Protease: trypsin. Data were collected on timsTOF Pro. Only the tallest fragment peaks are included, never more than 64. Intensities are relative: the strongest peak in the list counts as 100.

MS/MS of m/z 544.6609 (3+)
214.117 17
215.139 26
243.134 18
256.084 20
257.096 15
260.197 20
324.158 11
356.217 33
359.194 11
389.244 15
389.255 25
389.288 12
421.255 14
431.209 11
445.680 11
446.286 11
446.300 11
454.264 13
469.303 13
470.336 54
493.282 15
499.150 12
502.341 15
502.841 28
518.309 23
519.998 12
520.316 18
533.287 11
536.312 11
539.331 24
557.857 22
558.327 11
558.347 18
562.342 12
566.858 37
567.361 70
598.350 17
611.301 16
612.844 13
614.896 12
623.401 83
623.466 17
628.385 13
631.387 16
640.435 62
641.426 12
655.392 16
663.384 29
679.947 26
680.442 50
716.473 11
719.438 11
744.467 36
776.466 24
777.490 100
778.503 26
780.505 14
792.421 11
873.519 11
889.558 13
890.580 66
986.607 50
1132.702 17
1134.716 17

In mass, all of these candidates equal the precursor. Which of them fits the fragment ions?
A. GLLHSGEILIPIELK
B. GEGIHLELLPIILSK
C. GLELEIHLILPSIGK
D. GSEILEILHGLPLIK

Answer D: GSEILEILHGLPLIK.

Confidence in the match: very strong, 99%
Explained peaks:
- 777.490: y7
- 623.401: y11++
- 890.580: y8
- 640.435: y6
- 470.336: y4
- 566.858: y10++
- 744.467: y13++
- 356.217: int. EIL
- 215.139: int. EI-CO
- 679.947: y12++
- 389.255: y7++
- 557.857: y10-H2O++
- 260.197: y2
- 243.134: int. EI
- 558.347: y10-NH3++
- 1132.702: y10
- 611.301: b6-H2O
- 502.341: y9++
- 493.282: int. EILH
- 421.255: int. ILHG
- 469.303: int. ILEI
- 614.896: y11-NH3++